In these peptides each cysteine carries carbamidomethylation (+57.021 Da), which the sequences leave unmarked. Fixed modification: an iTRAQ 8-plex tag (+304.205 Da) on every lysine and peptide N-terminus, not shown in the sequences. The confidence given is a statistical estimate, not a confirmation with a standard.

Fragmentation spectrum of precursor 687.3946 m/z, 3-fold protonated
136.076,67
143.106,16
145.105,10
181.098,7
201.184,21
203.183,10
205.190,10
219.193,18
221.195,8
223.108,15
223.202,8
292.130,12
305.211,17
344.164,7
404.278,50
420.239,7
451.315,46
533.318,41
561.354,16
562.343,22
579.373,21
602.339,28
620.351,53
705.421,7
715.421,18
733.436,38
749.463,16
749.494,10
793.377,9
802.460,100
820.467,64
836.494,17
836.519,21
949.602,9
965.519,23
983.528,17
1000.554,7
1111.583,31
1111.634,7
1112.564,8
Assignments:
y1 +K: 451.315
y2 +Q: 579.373
y6: 949.602
b1 +V: 404.278
b2 +E: 533.318
b3 +S: 620.351
b4 +L: 733.436
b5 +S: 820.467
b6 +Y: 983.528
b7 +Q: 1111.583
y2-NH3: 562.343
b3-H2O: 602.339
b4-H2O: 715.421
b5-H2O: 802.460
b6-H2O: 965.519
immonium Y: 136.076
whole tag: 305.211
Top hit: VESLSYQLSGLQK [near certain, 99%]
PTMs: only the fixed ones
Elemental formula: C78[13C]14H154N22[15N]2O28
Calculated mass: 2059.1775 Da
Error: -7.5 ppm
Intensity explained: 71%
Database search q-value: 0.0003
Protein: Lamin B2 (LMNB2, A0ABI7YKX7)
Neutral mass: 2059.162 Da

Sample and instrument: The biological material was derived from Felis catus. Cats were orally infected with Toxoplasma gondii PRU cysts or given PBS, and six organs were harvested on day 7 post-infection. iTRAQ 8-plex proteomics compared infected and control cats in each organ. The sample: time: 7 days post-infection. Protease: trypsin. For these measurements the instrument was TripleTOF 5600.